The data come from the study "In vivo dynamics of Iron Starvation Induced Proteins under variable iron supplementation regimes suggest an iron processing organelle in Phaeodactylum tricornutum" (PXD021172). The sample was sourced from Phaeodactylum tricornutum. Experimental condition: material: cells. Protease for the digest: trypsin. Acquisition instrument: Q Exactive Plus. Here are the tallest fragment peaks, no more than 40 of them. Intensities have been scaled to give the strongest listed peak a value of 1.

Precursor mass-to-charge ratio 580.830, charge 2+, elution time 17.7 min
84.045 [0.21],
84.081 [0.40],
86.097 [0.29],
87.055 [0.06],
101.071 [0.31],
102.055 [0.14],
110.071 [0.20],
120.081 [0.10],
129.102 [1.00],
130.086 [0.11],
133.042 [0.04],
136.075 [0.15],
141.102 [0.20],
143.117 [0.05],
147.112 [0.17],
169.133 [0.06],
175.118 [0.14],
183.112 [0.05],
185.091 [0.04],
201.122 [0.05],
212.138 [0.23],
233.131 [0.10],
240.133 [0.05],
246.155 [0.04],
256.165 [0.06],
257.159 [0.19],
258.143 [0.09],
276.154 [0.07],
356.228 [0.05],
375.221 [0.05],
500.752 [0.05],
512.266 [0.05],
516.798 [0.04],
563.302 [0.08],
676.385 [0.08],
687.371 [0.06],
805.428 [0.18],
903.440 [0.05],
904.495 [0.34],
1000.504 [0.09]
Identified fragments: 147.112: y1; 276.154: y2; 375.221: y3; 563.302: y5; 676.385: y6; 805.428: y7; 904.495: y8; 516.798: y9²⁺; 257.159: b2; 356.228: b3; 129.102: y1-H2O; 130.086: y1-NH3; 258.143: y2-H2O; 240.133: b2-NH3; 101.071: a1; 84.045: immonium E-H2O; 84.081: immonium K-NH3; 86.097: immonium L/I; 102.055: immonium E
What it could be:
1) [+57.0215]-AKVELSTVEK	85%
Elemental formula: C50H89N13O18
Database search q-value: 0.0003
Source protein: Chaperone protein dnaK (dnaK, A0T0H7)
Position in protein: 264-273
Species: Phaeodactylum tricornutum
Precursor neutral mass: 1159.645 Da
Order taken from the database: S6-T7